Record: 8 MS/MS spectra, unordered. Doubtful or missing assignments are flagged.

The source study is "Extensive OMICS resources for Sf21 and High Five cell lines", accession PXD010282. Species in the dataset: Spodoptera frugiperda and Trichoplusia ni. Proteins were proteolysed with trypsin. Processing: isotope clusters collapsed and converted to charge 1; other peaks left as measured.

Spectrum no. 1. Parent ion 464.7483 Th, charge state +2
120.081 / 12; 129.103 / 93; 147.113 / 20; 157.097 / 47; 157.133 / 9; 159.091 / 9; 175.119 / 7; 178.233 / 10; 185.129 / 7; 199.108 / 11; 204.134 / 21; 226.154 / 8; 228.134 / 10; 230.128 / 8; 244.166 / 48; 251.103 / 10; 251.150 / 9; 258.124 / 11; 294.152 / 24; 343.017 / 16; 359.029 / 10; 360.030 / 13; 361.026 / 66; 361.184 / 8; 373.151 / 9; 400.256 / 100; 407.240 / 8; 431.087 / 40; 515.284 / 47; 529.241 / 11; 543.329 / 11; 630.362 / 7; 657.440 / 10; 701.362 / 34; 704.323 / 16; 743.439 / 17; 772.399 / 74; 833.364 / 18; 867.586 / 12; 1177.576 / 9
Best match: GVAWDPVGK (confidence 98%)
Molecular formula: C43H65N11O12
Monoisotopic mass: 927.4814 Da
Mass error: +0.7 ppm
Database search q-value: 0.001
Stretches of unproven order: G1-V2, P6-V7
Marked peaks:
120.081 / 12 <unassigned>; 129.103 / 93 <a2>; 147.113 / 20 <y1>; 157.097 / 47 <b2>; 157.133 / 9 <unassigned>; 159.091 / 9 <W immonium>; 175.119 / 7 <unassigned>; 178.233 / 10 <unassigned>; 185.129 / 7 <unassigned>; 199.108 / 11 <unassigned>; 204.134 / 21 <y2>; 226.154 / 8 <unassigned>; 228.134 / 10 <b3>; 230.128 / 8 <internal AW-CO>; 244.166 / 48 <unassigned>; 251.103 / 10 <unassigned>; 251.150 / 9 <unassigned>; 258.124 / 11 <internal AW>; 294.152 / 24 <unassigned>; 343.017 / 16 <unassigned>; 359.029 / 10 <unassigned>; 360.030 / 13 <unassigned>; 361.026 / 66 <unassigned>; 361.184 / 8 <unassigned>; 373.151 / 9 <internal AWD>; 400.256 / 100 <y4>; 407.240 / 8 <unassigned>; 431.087 / 40 <unassigned>; 515.284 / 47 <y5>; 529.241 / 11 <b5>; 543.329 / 11 <unassigned>; 630.362 / 7 <unassigned>; 657.440 / 10 <unassigned>; 701.362 / 34 <y6>; 704.323 / 16 <unassigned>; 743.439 / 17 <unassigned>; 772.399 / 74 <y7>; 833.364 / 18 <unassigned>; 867.586 / 12 <unassigned>; 1177.576 / 9 <unassigned>

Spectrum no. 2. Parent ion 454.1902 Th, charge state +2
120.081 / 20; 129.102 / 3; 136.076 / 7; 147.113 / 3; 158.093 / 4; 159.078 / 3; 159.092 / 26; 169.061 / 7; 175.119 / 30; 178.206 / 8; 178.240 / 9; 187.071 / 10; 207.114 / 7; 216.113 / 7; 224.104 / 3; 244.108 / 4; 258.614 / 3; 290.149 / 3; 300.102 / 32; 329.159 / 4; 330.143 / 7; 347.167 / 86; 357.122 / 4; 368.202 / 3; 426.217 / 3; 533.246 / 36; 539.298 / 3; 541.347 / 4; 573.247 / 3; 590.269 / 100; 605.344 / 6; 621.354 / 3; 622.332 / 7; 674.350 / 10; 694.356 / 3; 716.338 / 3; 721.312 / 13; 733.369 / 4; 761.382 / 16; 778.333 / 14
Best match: EGMGWGDR (confidence 99%)
Molecular formula: C37H54N12O13S
Monoisotopic mass: 906.3654 Da
Mass error: +0.5 ppm
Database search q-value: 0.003
Stretches of unproven order: none
Marked peaks:
120.081 / 20 <unassigned>; 129.102 / 3 <unassigned>; 136.076 / 7 <unassigned>; 147.113 / 3 <unassigned>; 158.093 / 4 <y1-NH3>; 159.078 / 3 <a2>; 159.092 / 26 <W immonium>; 169.061 / 7 <b2-H2O>; 175.119 / 30 <y1>; 178.206 / 8 <unassigned>; 178.240 / 9 <unassigned>; 187.071 / 10 <b2>; 207.114 / 7 <unassigned>; 216.113 / 7 <internal GW-CO>; 224.104 / 3 <unassigned>; 244.108 / 4 <internal GW>; 258.614 / 3 <y4-NH3 2+>; 290.149 / 3 <y2>; 300.102 / 32 <b3-H2O>; 329.159 / 4 <y3-H2O>; 330.143 / 7 <y3-NH3>; 347.167 / 86 <y3>; 357.122 / 4 <b4-H2O>; 368.202 / 3 <unassigned>; 426.217 / 3 <unassigned>; 533.246 / 36 <y4>; 539.298 / 3 <unassigned>; 541.347 / 4 <unassigned>; 573.247 / 3 <y5-NH3>; 590.269 / 100 <y5>; 605.344 / 6 <unassigned>; 621.354 / 3 <unassigned>; 622.332 / 7 <unassigned>; 674.350 / 10 <unassigned>; 694.356 / 3 <unassigned>; 716.338 / 3 <unassigned>; 721.312 / 13 <y6>; 733.369 / 4 <unassigned>; 761.382 / 16 <unassigned>; 778.333 / 14 <y7>

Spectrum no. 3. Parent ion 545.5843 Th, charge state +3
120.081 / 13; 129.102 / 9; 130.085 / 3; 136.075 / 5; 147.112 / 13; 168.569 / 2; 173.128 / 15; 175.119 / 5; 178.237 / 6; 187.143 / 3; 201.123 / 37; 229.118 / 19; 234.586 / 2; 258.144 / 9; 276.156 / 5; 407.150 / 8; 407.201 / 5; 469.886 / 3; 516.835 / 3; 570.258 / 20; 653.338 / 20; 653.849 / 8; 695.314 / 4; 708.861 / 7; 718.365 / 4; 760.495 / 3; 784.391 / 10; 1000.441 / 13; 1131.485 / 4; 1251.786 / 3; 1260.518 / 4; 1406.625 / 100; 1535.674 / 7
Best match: not identified

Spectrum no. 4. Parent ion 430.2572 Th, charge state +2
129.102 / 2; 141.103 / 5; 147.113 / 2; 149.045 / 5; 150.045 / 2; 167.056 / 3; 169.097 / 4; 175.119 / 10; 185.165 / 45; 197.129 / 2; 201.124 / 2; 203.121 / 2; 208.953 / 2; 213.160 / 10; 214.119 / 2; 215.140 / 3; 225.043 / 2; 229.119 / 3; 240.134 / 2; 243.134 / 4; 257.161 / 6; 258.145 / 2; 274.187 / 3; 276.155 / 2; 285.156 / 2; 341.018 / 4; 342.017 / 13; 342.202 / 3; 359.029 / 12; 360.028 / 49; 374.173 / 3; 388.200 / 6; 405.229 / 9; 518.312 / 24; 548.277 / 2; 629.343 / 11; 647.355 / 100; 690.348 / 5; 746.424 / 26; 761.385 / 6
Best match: LVEIMVR (confidence 95%)
Molecular formula: C38H70N10O10S
Monoisotopic mass: 858.4997 Da
Mass error: +0.2 ppm
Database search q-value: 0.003
Source protein: Carboxypeptidase (LOC113494524, A0A7E5VK88)
Stretches of unproven order: none
Marked peaks:
129.102 / 2 <unassigned>; 141.103 / 5 <unassigned>; 147.113 / 2 <unassigned>; 149.045 / 5 <unassigned>; 150.045 / 2 <unassigned>; 167.056 / 3 <unassigned>; 169.097 / 4 <unassigned>; 175.119 / 10 <y1>; 185.165 / 45 <a2>; 197.129 / 2 <unassigned>; 201.124 / 2 <internal VE-CO>; 203.121 / 2 <unassigned>; 208.953 / 2 <unassigned>; 213.160 / 10 <b2>; 214.119 / 2 <unassigned>; 215.140 / 3 <internal EI-CO>; 225.043 / 2 <unassigned>; 229.119 / 3 <internal VE>; 240.134 / 2 <unassigned>; 243.134 / 4 <internal EI>; 257.161 / 6 <y2-NH3>; 258.145 / 2 <unassigned>; 274.187 / 3 <y2>; 276.155 / 2 <unassigned>; 285.156 / 2 <unassigned>; 341.018 / 4 <unassigned>; 342.017 / 13 <unassigned>; 342.202 / 3 <b3>; 359.029 / 12 <unassigned>; 360.028 / 49 <unassigned>; 374.173 / 3 <internal EIM>; 388.200 / 6 <y3-NH3>; 405.229 / 9 <y3>; 518.312 / 24 <y4>; 548.277 / 2 <unassigned>; 629.343 / 11 <y5-H2O>; 647.355 / 100 <y5>; 690.348 / 5 <unassigned>; 746.424 / 26 <y6>; 761.385 / 6 <unassigned>

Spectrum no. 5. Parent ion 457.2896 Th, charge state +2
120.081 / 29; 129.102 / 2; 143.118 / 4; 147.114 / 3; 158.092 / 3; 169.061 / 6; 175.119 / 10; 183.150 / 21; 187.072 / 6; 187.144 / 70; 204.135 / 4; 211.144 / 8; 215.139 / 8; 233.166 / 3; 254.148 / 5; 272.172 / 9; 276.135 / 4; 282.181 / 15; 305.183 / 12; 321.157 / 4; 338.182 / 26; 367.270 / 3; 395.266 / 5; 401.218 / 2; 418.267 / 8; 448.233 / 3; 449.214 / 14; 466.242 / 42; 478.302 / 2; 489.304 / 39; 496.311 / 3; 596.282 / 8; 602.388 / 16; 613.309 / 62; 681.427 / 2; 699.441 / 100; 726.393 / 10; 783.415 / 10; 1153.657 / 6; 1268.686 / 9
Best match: TIPIALTGK (confidence 95%); or TIPLALTGK (confidence 5%)
Mass alone cannot separate the I and L versions.
Molecular formula: C42H76N10O12
Monoisotopic mass: 912.5644 Da
Mass error: +0.3 ppm
Stretches of unproven order: T1-I2
Marked peaks (first sequence):
120.081 / 29 <unassigned>; 129.102 / 2 <y1-H2O>; 143.118 / 4 <unassigned>; 147.114 / 3 <y1>; 158.092 / 3 <unassigned>; 169.061 / 6 <unassigned>; 175.119 / 10 <unassigned>; 183.150 / 21 <internal IP-CO>; 187.072 / 6 <unassigned>; 187.144 / 70 <a2>; 204.135 / 4 <y2>; 211.144 / 8 <internal IP>; 215.139 / 8 <b2>; 233.166 / 3 <unassigned>; 254.148 / 5 <unassigned>; 272.172 / 9 <unassigned>; 276.135 / 4 <unassigned>; 282.181 / 15 <internal PIA>; 305.183 / 12 <y3>; 321.157 / 4 <unassigned>; 338.182 / 26 <unassigned>; 367.270 / 3 <unassigned>; 395.266 / 5 <internal IPIA>; 401.218 / 2 <unassigned>; 418.267 / 8 <y4>; 448.233 / 3 <unassigned>; 449.214 / 14 <unassigned>; 466.242 / 42 <unassigned>; 478.302 / 2 <b5-H2O>; 489.304 / 39 <y5>; 496.311 / 3 <b5>; 596.282 / 8 <unassigned>; 602.388 / 16 <y6>; 613.309 / 62 <unassigned>; 681.427 / 2 <y7-H2O>; 699.441 / 100 <y7>; 726.393 / 10 <unassigned>; 783.415 / 10 <unassigned>; 1153.657 / 6 <unassigned>; 1268.686 / 9 <unassigned>

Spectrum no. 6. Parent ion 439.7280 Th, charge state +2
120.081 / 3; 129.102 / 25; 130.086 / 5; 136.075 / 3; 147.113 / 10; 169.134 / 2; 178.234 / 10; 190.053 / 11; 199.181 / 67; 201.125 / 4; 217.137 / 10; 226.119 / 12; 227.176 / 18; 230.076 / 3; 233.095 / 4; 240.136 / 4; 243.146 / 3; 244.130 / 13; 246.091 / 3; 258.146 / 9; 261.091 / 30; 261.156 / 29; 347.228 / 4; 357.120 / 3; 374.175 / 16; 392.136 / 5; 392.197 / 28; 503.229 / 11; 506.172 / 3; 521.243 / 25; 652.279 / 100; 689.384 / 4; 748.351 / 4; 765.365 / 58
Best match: ILMEMNK (confidence 99%)
Molecular formula: C37H67N9O11S2
Monoisotopic mass: 877.4401 Da
Mass error: +1.5 ppm
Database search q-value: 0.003
Source protein: Glutathione S-transferase 1-like (LOC113503312, A0A7E5WJU8)
Stretches of unproven order: none
Marked peaks:
120.081 / 3 <unassigned>; 129.102 / 25 <y1-H2O>; 130.086 / 5 <y1-NH3>; 136.075 / 3 <unassigned>; 147.113 / 10 <y1>; 169.134 / 2 <unassigned>; 178.234 / 10 <unassigned>; 190.053 / 11 <unassigned>; 199.181 / 67 <a2>; 201.125 / 4 <unassigned>; 217.137 / 10 <unassigned>; 226.119 / 12 <unassigned>; 227.176 / 18 <b2>; 230.076 / 3 <unassigned>; 233.095 / 4 <internal ME-CO>; 240.136 / 4 <unassigned>; 243.146 / 3 <y2-H2O>; 244.130 / 13 <y2-NH3>; 246.091 / 3 <internal MN>; 258.146 / 9 <unassigned>; 261.091 / 30 <internal ME>; 261.156 / 29 <y2>; 347.228 / 4 <unassigned>; 357.120 / 3 <unassigned>; 374.175 / 16 <internal LME>; 392.136 / 5 <unassigned>; 392.197 / 28 <y3>; 503.229 / 11 <y4-H2O>; 506.172 / 3 <internal MEMN>; 521.243 / 25 <y4>; 652.279 / 100 <y5>; 689.384 / 4 <unassigned>; 748.351 / 4 <unassigned>; 765.365 / 58 <y6>

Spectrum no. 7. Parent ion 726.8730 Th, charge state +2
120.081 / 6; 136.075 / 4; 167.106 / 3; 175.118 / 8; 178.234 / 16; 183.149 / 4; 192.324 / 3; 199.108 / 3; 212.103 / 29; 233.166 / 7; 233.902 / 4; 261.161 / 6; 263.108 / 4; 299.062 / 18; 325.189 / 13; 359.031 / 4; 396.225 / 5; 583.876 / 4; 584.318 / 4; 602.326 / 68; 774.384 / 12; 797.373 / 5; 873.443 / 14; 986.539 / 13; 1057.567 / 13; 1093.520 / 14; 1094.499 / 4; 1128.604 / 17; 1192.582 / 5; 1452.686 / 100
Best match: unknown

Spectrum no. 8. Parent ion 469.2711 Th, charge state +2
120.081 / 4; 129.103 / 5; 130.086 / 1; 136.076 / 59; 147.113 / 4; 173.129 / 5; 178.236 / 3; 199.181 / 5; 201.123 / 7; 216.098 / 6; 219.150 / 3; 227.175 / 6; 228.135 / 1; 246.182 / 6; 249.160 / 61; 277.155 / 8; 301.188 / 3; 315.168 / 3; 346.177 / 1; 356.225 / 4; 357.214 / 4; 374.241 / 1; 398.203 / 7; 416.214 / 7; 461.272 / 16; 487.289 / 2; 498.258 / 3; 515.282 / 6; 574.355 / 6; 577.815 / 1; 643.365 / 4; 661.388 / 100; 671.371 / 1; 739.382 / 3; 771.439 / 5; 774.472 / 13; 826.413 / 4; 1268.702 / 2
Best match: YISLSQVK (confidence 99%)
Molecular formula: C43H72N10O13
Monoisotopic mass: 936.5280 Da
Mass error: -0.4 ppm
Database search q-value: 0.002
Source protein: NFX1-type zinc finger-containing protein 1-like (LOC113498514, A0A7E5W1E6)
Stretches of unproven order: none
Marked peaks:
120.081 / 4 <unassigned>; 129.103 / 5 <y1-H2O>; 130.086 / 1 <y1-NH3>; 136.076 / 59 <Y immonium>; 147.113 / 4 <y1>; 173.129 / 5 <internal IS-CO>; 178.236 / 3 <unassigned>; 199.181 / 5 <unassigned>; 201.123 / 7 <internal IS>; 216.098 / 6 <internal SQ>; 219.150 / 3 <unassigned>; 227.175 / 6 <unassigned>; 228.135 / 1 <internal QV>; 246.182 / 6 <y2>; 249.160 / 61 <a2>; 277.155 / 8 <b2>; 301.188 / 3 <unassigned>; 315.168 / 3 <internal SQV>; 346.177 / 1 <b3-H2O>; 356.225 / 4 <unassigned>; 357.214 / 4 <y3-NH3>; 374.241 / 1 <y3>; 398.203 / 7 <unassigned>; 416.214 / 7 <internal SLSQ>; 461.272 / 16 <y4>; 487.289 / 2 <unassigned>; 498.258 / 3 <unassigned>; 515.282 / 6 <unassigned>; 574.355 / 6 <y5>; 577.815 / 1 <unassigned>; 643.365 / 4 <unassigned>; 661.388 / 100 <y6>; 671.371 / 1 <unassigned>; 739.382 / 3 <unassigned>; 771.439 / 5 <unassigned>; 774.472 / 13 <y7>; 826.413 / 4 <unassigned>; 1268.702 / 2 <unassigned>